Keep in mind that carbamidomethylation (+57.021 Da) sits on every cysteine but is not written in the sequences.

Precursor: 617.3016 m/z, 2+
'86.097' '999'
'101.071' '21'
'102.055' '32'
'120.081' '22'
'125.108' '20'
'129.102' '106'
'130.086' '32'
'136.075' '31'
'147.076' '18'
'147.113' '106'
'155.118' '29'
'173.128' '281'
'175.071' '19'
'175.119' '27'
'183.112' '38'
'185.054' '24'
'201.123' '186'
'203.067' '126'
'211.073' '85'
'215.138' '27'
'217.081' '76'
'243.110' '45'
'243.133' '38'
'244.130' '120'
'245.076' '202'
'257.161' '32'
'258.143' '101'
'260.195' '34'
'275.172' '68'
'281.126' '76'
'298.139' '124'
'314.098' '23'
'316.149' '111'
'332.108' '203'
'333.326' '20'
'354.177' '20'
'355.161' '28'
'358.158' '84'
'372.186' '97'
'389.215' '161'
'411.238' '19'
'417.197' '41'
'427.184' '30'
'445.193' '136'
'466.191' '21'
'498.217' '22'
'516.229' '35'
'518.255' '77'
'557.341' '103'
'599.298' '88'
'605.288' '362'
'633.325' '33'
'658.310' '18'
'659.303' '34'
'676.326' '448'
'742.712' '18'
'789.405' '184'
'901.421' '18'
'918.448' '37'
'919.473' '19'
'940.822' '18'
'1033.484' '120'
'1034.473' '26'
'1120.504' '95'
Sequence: LSDELASENQK
Posterior probability: 0.99
Other possibilities: none close
Molecular formula: C50H84N14O22
Calculated monoisotopic mass: 1232.5885 Da
Error: +0.2 ppm
Share of listed intensity explained: 85%
Cleavages seen: 10 of 10
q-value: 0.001
Peak annotations: Imm-L/I at 86.10 | Imm-Q at 101.07 | Imm-E at 102.06 | y1-H2O at 129.10 | y1-NH3 at 130.09 | y1 at 147.11 | a2 at 173.13 | internal SD-CO at 175.07 | b2-H2O at 183.11 | internal SD-H2O at 185.05 | b2 at 201.12 | internal SD at 203.07 | internal EL-CO at 215.14 | internal SE at 217.08 | internal NQ at 243.11 | internal EL at 243.13 | internal DE at 245.08 | y2-H2O at 257.16 | y2-NH3 at 258.14 | y2 at 275.17 | b3-H2O at 298.14 | internal SDE-H2O at 314.10 | b3 at 316.15 | internal SDE at 332.11 | internal DEL at 358.16 | y3-NH3 at 372.19 | y3 at 389.22 | a4 at 417.20 | b4-H2O at 427.18 | b4 at 445.19 | y4 at 518.26 | y5 at 605.29 | y6-H2O at 658.31 | y6-NH3 at 659.30 | y6 at 676.33 | y7 at 789.41 | y8-NH3 at 901.42 | y8 at 918.45 | y9 at 1033.48 | y9 isotope at 1034.47 | y10 at 1120.50

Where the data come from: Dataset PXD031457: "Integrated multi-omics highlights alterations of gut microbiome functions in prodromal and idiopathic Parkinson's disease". Sample details: organism: human gut metagenome; material: feces. The peptides result from digestion with trypsin. The mass spectrometer used for acquisition was Q Exactive HF.